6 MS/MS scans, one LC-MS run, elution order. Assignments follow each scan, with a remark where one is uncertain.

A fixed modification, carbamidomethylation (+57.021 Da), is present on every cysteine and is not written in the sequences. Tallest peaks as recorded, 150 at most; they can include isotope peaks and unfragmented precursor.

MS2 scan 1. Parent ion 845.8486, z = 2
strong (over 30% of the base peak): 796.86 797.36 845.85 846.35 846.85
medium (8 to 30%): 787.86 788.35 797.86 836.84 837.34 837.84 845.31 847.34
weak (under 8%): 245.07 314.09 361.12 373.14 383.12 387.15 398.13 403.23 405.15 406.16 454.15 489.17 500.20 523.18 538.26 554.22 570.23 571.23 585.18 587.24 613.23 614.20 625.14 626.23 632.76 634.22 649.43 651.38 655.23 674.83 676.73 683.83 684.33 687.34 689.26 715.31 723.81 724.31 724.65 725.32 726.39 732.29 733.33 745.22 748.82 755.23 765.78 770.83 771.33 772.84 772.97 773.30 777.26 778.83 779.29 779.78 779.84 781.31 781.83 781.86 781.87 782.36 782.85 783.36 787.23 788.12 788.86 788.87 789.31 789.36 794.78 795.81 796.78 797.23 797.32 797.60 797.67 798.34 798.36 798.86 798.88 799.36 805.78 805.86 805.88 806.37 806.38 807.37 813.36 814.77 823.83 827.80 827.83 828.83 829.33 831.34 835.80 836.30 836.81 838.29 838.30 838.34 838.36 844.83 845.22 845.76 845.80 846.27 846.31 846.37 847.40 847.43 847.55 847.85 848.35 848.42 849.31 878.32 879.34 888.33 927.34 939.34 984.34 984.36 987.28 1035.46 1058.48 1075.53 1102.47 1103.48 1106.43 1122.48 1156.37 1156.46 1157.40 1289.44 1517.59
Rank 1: EDSSVASSDRSS(+79.97)VER
Est. probability: 0.55
Close rivals: EDSSVASSDRS(+79.97)SVER 0.20; EDSSVASS(+79.97)DRSSVER 0.05
Too few site-determining ions to place the modification firmly.
Source protein: Transcription regulator protein BACH1 (BACH1, O14867)
Annotated peaks for the first candidate: 403.23 (y3), 570.23 (y4), 813.36 (y6), 1102.47 (y9), 587.24 (y10 2+), 723.81 (y13 2+), 781.31 (y14 2+), 245.07 (b2), 878.32 (b9), 1075.53 (y10-H3PO4), 1156.46 (y10-NH3), 538.26 (y10-H3PO4 2+), 674.83 (y13-H3PO4 2+), 715.31 (y13-NH3 2+), 314.09 (b3-H2O), 500.20 (b5-H2O), 571.23 (b6-H2O), 1103.48 (b11-H2O), 796.86 (parent-H3PO4 2+), 836.84 (parent-H2O 2+), 845.85 (parent 2+), 724.31 (y13 2+ isotope), 797.36 (parent-H3PO4 2+ isotope), 797.86 (parent-H3PO4 2+ 2nd isotope), 798.36 (parent-H3PO4 2+ 3rd isotope), 837.34 (parent-H2O 2+ isotope), 837.84 (parent-H2O 2+ 2nd isotope), 838.34 (parent-H2O 2+ 3rd isotope), 846.35 (parent 2+ isotope), 846.85 (parent 2+ 2nd isotope), 847.34 (parent 2+ 3rd isotope)

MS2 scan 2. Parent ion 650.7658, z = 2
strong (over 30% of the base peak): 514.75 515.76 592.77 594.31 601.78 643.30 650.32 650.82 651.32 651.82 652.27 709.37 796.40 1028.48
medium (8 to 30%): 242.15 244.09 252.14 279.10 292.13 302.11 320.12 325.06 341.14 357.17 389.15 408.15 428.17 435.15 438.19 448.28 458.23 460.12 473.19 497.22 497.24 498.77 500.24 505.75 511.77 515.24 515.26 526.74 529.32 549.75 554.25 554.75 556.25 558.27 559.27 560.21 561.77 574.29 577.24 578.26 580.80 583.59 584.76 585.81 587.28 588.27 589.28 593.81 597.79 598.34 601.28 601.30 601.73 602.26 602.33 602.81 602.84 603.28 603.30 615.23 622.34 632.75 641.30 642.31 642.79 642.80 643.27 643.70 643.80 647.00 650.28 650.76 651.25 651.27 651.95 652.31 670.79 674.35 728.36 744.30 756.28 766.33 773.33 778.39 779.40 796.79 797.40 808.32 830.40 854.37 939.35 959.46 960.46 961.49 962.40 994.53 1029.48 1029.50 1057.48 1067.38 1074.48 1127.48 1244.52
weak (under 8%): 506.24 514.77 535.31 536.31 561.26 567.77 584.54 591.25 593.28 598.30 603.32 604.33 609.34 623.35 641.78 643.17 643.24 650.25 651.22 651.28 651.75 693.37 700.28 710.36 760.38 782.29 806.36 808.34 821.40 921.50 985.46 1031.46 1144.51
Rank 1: SSS(+79.97)YSSSSTTVK
Est. probability: 0.80
Close rivals: SS(+79.97)SYSSSSTTVK 0.10; S(+79.97)SSYSSSSTTVK 0.05
Too few site-determining ions to place the modification firmly.
Source protein: Proteinase-activated receptor 2 (F2RL1, P55085)
Annotated peaks for the first candidate: 448.28 (y4), 535.31 (y5), 622.34 (y6), 709.37 (y7), 796.40 (y8), 959.46 (y9), 604.33 (y6-H2O), 778.39 (y8-H2O), 1028.48 (y10-H3PO4), 514.75 (y10-H3PO4 2+), 558.27 (y11-H3PO4 2+), 244.09 (b3-H3PO4), 601.78 (parent-H3PO4 2+), 650.76 (parent 2+), 797.40 (y8 isotope), 960.46 (y9 isotope), 1029.48 (y10-H3PO4 isotope)

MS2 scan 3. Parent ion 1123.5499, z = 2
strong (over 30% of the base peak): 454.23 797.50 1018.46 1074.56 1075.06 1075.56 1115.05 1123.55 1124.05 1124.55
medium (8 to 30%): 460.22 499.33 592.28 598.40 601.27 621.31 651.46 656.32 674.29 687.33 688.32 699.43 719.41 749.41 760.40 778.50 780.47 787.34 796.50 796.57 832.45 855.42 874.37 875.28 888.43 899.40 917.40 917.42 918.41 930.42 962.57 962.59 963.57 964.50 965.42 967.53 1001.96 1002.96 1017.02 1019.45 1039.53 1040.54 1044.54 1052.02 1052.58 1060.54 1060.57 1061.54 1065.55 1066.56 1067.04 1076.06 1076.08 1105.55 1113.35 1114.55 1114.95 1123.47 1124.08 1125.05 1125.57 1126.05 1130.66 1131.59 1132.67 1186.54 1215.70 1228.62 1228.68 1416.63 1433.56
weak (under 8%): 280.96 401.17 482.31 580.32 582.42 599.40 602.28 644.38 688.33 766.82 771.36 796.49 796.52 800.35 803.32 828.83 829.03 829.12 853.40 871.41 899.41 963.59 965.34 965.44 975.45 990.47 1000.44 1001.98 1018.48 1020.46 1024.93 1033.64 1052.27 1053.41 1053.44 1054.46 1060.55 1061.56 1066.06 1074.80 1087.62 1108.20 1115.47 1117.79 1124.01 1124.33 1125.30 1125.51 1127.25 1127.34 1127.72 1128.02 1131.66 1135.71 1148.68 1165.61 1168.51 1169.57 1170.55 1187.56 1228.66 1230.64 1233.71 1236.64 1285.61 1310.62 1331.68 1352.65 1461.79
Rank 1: VDKETNTETPAPS(+79.97)PTVVRPK
Est. probability: 0.98
Intensity explained: 50%
Source protein: Protein KIBRA (WWC1, Q8IX03)
Residues whose order the peaks leave open: V1-N6, T7-E8, P12-S13, P14-T15, V17-R18, P19-K20
Annotated peaks: 499.33 (y4), 598.40 (y5), 796.50 (y7), 1060.55 (y9), 1131.59 (y10), 1228.62 (y11), 687.33 (b6), 917.42 (b8), 1018.46 (b9), 1186.54 (b11), 874.37 (b16 2+), 1001.98 (b18 2+), 482.31 (y4-NH3), 778.50 (y7-H2O), 962.59 (y9-H3PO4), 1130.66 (y11-H3PO4), 1461.79 (y14-H3PO4), 967.53 (y18-H3PO4 2+), 454.23 (b4-H2O), 771.36 (b7-NH3), 899.41 (b8-H2O), 1000.44 (b9-H2O), 1352.65 (b13-H3PO4), 1433.56 (b13-NH3), 990.47 (a9), 1074.56 (parent-H3PO4 2+), 1114.55 (parent-H2O 2+), 1115.05 (parent-NH3 2+), 1123.55 (parent 2+), 599.40 (y5 isotope), 688.33 (b6 isotope), 963.59 (y9-H3PO4 isotope), 1019.45 (b9 isotope), 1020.46 (b9 2nd isotope), 1061.56 (y9 isotope), 1075.06 (parent-H3PO4 2+ isotope), 1075.56 (parent-H3PO4 2+ 2nd isotope), 1076.06 (parent-H3PO4 2+ 3rd isotope), 1124.05 (parent 2+ isotope), 1124.55 (parent 2+ 2nd isotope), 1125.05 (parent 2+ 3rd isotope), 1131.66 (y11-H3PO4 isotope)

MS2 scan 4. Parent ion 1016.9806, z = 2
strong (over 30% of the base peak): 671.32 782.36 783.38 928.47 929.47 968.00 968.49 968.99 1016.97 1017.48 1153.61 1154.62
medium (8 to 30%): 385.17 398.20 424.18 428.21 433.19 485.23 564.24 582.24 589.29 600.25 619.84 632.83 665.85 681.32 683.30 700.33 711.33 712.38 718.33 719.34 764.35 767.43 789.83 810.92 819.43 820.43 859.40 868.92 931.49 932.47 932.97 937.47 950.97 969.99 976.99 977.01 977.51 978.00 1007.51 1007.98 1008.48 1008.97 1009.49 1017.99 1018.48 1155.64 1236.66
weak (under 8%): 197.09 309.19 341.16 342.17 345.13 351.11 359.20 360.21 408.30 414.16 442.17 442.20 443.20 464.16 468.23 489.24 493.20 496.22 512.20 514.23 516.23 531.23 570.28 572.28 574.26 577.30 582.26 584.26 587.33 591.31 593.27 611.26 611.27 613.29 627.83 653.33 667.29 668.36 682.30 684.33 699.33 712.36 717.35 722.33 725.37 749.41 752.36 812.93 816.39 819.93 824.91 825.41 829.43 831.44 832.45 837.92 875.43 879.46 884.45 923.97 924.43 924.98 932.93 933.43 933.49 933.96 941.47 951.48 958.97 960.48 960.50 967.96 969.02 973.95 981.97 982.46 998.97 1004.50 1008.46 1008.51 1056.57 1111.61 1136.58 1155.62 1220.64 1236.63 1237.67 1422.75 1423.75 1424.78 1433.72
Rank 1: APESQSVT(+79.97)PKPLETEPSR
Est. probability: 0.98
Intensity explained: 56%
Source protein: Solute carrier family 41 member 3 (SLC41A3, Q96GZ6)
Residues whose order the peaks leave open: A1-P2, E3-S4, Q5-S6, P11-L12, T14-E15, P16-R18
Annotated peaks: 359.20 (y3), 589.29 (y5), 718.33 (y6), 928.47 (y8), 1056.57 (y9), 1153.61 (y10), 577.30 (y10 2+), 1433.72 (y12), 717.35 (y12 2+), 824.91 (y14 2+), 932.93 (y16 2+), 385.17 (b4), 600.25 (b6), 699.33 (b7), 342.17 (y3-NH3), 700.33 (y6-H2O), 1136.58 (y10-NH3), 1236.66 (y11-H3PO4), 668.36 (y12-H3PO4 2+), 1422.75 (y13-H3PO4), 752.36 (y13-NH3 2+), 816.39 (y14-NH3 2+), 819.43 (y15-H3PO4 2+), 859.40 (y15-H2O 2+), 924.43 (y16-NH3 2+), 932.47 (y17-H3PO4 2+), 582.26 (b6-H2O), 681.32 (b7-H2O), 682.30 (b7-NH3), 782.36 (b8-H3PO4), 1007.51 (b10-H3PO4), 593.27 (b11-NH3 2+), 764.35 (b14-H2O 2+), 968.00 (parent-H3PO4 2+), 1007.98 (parent-H2O 2+), 1008.48 (parent-NH3 2+), 1016.97 (parent 2+), 819.93 (y15-H3PO4 2+ isotope), 825.41 (y14 2+ isotope), 929.47 (y8 isotope), 932.97 (y17-H3PO4 2+ isotope), 933.43 (y16 2+ isotope), 968.49 (parent-H3PO4 2+ isotope), 968.99 (parent-H3PO4 2+ 2nd isotope), 1017.48 (parent 2+ isotope), 1154.62 (y10 isotope), 1155.62 (y10 2nd isotope), 1237.67 (y11-H3PO4 isotope), 1423.75 (y13-H3PO4 isotope)

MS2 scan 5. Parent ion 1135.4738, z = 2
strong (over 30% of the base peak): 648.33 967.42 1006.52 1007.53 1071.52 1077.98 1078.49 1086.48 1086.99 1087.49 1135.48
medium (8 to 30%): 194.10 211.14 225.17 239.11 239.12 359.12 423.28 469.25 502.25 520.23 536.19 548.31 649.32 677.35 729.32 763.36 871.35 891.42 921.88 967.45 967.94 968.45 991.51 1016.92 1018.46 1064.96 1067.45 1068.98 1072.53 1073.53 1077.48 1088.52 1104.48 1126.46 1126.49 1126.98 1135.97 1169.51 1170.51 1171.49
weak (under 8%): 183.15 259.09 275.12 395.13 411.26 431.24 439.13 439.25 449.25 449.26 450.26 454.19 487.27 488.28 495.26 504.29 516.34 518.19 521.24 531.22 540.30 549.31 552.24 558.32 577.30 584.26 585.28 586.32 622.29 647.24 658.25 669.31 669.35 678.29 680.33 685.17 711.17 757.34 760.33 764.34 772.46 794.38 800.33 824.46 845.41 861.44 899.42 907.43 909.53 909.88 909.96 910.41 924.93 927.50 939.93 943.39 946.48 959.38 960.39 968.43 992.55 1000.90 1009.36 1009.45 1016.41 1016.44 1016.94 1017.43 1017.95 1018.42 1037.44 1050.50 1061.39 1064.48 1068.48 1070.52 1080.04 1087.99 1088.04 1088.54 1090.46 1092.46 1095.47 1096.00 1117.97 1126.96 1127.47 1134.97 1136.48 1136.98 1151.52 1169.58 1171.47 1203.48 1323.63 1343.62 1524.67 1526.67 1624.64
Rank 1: HTPLVEFEEEES(+79.97)DKRESE
Est. probability: 0.90
Intensity explained: 29%
Source protein: Methylcrotonoyl-CoA carboxylase subunit alpha, mitochondrial (MCCC1, Q96RQ3)
Residues whose order the peaks leave open: H1-T2, P3-L4, F7-S12, R15-E16, S17-E18
Annotated peaks: 520.23 (y4), 648.33 (y5), 763.36 (y6), 1016.41 (y16 2+), 239.12 (b2), 449.25 (b4), 548.31 (b5), 677.35 (b6), 1018.42 (b16 2+), 1090.46 (y9-H3PO4), 1624.64 (y13-H3PO4), 959.38 (y15-NH3 2+), 967.42 (y16-H3PO4 2+), 431.24 (b4-H2O), 1064.48 (b9-H2O), 1086.48 (parent-H3PO4 2+), 1126.46 (parent-H2O 2+), 411.26 (int TPLV), 439.25 (int PLVE), 549.31 (b5 isotope), 649.32 (y5 isotope), 1086.99 (parent-H3PO4 2+ isotope), 1087.49 (parent-H3PO4 2+ 2nd isotope), 1087.99 (parent-H3PO4 2+ 3rd isotope), 1126.96 (parent-H2O 2+ isotope), 1127.47 (parent-H2O 2+ 2nd isotope)

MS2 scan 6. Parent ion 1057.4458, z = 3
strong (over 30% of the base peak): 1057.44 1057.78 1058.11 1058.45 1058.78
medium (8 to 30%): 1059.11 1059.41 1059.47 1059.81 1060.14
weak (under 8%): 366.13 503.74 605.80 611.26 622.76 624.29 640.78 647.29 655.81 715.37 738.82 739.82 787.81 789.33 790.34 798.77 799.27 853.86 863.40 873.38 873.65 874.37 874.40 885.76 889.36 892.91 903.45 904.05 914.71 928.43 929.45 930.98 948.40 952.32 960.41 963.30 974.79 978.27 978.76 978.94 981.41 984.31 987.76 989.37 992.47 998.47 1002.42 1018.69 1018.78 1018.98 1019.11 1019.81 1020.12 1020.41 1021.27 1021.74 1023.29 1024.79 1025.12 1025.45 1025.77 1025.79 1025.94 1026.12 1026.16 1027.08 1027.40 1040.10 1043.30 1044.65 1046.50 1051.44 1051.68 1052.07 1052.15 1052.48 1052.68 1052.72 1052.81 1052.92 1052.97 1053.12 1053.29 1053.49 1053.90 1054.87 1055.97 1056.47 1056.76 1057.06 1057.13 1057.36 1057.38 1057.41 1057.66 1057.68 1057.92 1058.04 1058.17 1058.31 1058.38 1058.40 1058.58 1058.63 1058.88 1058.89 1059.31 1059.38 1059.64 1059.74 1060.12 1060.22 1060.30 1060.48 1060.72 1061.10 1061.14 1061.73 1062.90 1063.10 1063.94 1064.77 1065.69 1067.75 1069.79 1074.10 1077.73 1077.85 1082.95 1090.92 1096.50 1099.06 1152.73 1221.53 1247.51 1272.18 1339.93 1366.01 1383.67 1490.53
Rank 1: STLESEKPGS(+79.97)PEAAETS(+79.97)PPSNIIDHCEK
Est. probability: 0.45
Close rivals: STLESEKPGS(+79.97)PEAAETSPPS(+79.97)NIIDHCEK 0.20; STLESEKPGS(+79.97)PEAAET(+79.97)SPPSNIIDHCEK 0.10
Too few site-determining ions to place the modification firmly.
Annotated peaks for the first candidate: 738.82 (y12 2+), 789.33 (y13 2+), 853.86 (y14 2+), 889.36 (y15 2+), 647.29 (b6), 929.45 (b9), 998.47 (b10-H3PO4), 1024.79 (parent-H3PO4 3+), 1051.44 (parent-H2O 3+), 1057.44 (parent 3+), 1025.12 (parent-H3PO4 3+ isotope), 1025.45 (parent-H3PO4 3+ 2nd isotope), 1025.79 (parent-H3PO4 3+ 3rd isotope), 1057.78 (parent 3+ isotope), 1058.11 (parent 3+ 2nd isotope)

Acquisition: The biological source of the sample is Homo sapiens. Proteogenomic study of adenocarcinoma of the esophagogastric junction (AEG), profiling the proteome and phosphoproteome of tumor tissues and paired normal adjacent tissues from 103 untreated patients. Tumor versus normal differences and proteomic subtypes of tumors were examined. Protein cleavage by trypsin. Data acquired on autoflex.